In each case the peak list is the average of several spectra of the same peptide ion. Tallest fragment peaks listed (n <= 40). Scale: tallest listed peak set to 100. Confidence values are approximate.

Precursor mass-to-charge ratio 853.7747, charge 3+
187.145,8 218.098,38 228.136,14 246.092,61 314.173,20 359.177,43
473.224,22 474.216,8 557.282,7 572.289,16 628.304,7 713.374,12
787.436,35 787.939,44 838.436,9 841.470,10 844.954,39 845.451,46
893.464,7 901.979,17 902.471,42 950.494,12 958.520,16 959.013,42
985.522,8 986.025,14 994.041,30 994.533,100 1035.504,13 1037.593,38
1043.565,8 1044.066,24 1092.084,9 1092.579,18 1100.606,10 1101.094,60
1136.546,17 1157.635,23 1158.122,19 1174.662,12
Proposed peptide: NMINVALN[Deamidated]N[Deamidated]GTLQHPVKGVHTGSR (99%)
PTMs: deamidation on N8 and deamidation on N9
Chemical formula: C108H179N35O35S
Protein's organism: Escherichia coli
Order not fixed by the main ion series: N1-M2, G10-Q13, P15-V16, G18-V19, H20-R24
Peaks accounted for: 557.282 y_5 | 713.374 y_7 | 841.470 y_8 | 1037.593 y_10 | 1174.662 y_11 | 787.436 y_15^2 | 844.954 y_16^2 | 902.471 y_17^2 | 959.013 y_18^2 | 994.533 y_19^2 | 1044.066 y_20^2 | 1101.094 y_21^2 | 1157.635 y_22^2 | 246.092 b_2 | 359.177 b_3 | 473.224 b_4 | 572.289 b_5 | 893.464 y_17-H2O^2 | 950.494 y_18-NH3^2 | 985.522 y_19-H2O^2 | 986.025 y_19-NH3^2 | 1092.084 y_21-H2O^2 | 1092.579 y_21-NH3^2 | 218.098 a_2 | 228.136 IN internal | 787.939 y_15^2 M+1 | 845.451 y_16^2 M+1 | 1158.122 y_22^2 M+1

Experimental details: The material is from Escherichia coli. Fragmentation was carried out by HCD.